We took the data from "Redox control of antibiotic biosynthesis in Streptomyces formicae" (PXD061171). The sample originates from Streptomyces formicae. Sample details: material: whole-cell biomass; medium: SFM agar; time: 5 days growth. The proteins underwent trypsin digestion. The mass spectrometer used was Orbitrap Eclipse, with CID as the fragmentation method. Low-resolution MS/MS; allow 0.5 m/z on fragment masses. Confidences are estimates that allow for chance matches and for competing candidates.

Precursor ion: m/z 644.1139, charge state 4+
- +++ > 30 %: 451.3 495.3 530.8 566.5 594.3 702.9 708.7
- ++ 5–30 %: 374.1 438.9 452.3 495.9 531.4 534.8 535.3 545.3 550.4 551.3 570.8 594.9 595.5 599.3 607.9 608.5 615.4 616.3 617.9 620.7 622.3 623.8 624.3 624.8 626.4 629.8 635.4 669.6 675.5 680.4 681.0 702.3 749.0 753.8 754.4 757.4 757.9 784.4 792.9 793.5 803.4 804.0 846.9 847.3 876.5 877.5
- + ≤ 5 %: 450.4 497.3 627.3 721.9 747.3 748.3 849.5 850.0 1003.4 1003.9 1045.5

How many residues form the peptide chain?
The peptide is 19 residues long.

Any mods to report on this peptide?
Yes, record a TMTpro tag on the N-terminus and a TMTpro tag on K19.

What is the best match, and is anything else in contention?
[TMTpro]-GLSNAEIAADLFVSETTVK[TMTpro]
ID confidence: 0.99
Not ruled out: n/a

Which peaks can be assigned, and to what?
451.3 is y1, 550.4 is y2, 721.9 is y10^2+, 757.9 is y11^2+, 792.9 is y12^2+, 849.5 is y13^2+, 747.3 is b5, 876.5 is b6, 495.3 is b7^2+, 530.8 is b8^2+, 566.5 is b9^2+, 623.8 is b10^2+, 680.4 is b11^2+, 754.4 is b12^2+, 803.4 is b13^2+, 847.3 is b14^2+, 452.3 is y1 M+1, 551.3 is y2 M+1, 877.5 is b6 M+1

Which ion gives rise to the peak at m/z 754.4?
The peak at m/z 754.4 is b12^2+: the first 12 residues (GLSNAEIAADLF), charge 2+.

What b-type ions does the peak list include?
b5, b6, b7, b8, b9, b10, b11, b12, b13 and b14.

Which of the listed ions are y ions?
y1, y2, y10, y11, y12 and y13.

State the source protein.
Response regulator transcription factor (J4032_24010, A0ABY3WPU1), residues 172 to 190 (shared; other genes: 1).